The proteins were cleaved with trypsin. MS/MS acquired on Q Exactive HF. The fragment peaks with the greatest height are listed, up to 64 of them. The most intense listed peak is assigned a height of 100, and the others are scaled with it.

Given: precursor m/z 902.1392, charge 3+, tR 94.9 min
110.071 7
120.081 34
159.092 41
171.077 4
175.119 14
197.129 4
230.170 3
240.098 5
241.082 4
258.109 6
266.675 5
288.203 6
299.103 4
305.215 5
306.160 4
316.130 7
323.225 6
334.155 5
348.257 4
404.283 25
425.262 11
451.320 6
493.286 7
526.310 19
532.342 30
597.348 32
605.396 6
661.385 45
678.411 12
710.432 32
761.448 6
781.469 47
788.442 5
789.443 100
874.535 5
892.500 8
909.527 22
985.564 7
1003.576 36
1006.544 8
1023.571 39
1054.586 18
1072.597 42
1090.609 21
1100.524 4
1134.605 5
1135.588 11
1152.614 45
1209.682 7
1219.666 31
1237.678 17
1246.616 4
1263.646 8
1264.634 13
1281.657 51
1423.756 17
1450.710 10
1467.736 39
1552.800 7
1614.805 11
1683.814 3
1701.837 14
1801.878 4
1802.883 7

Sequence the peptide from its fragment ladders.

The precursor appears at m/z 902.1392 with charge 3+; its neutral mass is 2703.396 Da.

Here is the y series, read from the C-terminus and starting from water plus a proton (19.018):
y1 175.119: +156.101 = R
y2 288.203: +113.084 = L/I
y3 425.262: +137.059 = H
y4 526.310: +101.048 = T
y5 597.348: +71.038 = A
y6 710.432: +113.084 = L/I
y7 781.469: +71.037 = A
y8 909.527: +128.058 = Q
y9 1023.571: +114.044 = N
y10 1152.614: +129.043 = E
y11 1281.657: +129.043 = E
y12 1467.736: +186.079 = W
y13 1614.805: +147.069 = F
y14 1701.837: +87.032 = S
y15 1802.883: +101.046 = T
Going from the last y ion to the whole peptide (MH+): 901.52 = residues not identified by this step

b series, read from the N-terminus, starting from a proton (1.007):
b1 404.283: +403.276 = V with the terminal +304.21
b2 532.342: +128.059 = Q
b3 661.385: +129.043 = E
b4 789.443: +128.058 = Q
b6 1003.576: +214.133 = possibly L/I + T
b7 1090.609: +87.033 = S
b8 1237.678: +147.069 = F
b9 1423.756: +186.078 = W
b10 1552.800: +129.044 = E

The complement of y 1802.883 lies 113.08 from b 789.443: L/I

Sequence matched: [TMTpro]-VQEQLTSFWEENQALATHIR (theoretical mass 2703.394 Da). These steps cannot tell L from I.

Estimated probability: 0.99
Labelled peaks:
110.071: imm. H
120.081: imm. F
159.092: imm. W
175.119: y1
240.098: QE-18 internal
258.109: QE internal
288.203: y2
305.215: cleaved tag
306.160: FW-28 internal
316.130: WE internal
334.155: FW internal
404.283: b1
425.262: y3
526.310: y4
532.342: b2
597.348: y5
661.385: b3
710.432: y6
761.448: a4
781.469: y7
789.443: b4
892.500: y8-17
909.527: y8
985.564: b6-18
1003.576: b6
1006.544: y9-17
1023.571: y9
1072.597: b7-18
1090.609: b7
1134.605: y10-18
1135.588: y10-17
1152.614: y10
1209.682: a8
1219.666: b8-18
1237.678: b8
1263.646: y11-18
1264.634: y11-17
1281.657: y11
1423.756: b9
1450.710: y12-17
1467.736: y12
1552.800: b10
1614.805: y13
1683.814: y14-18
1701.837: y14
1802.883: y15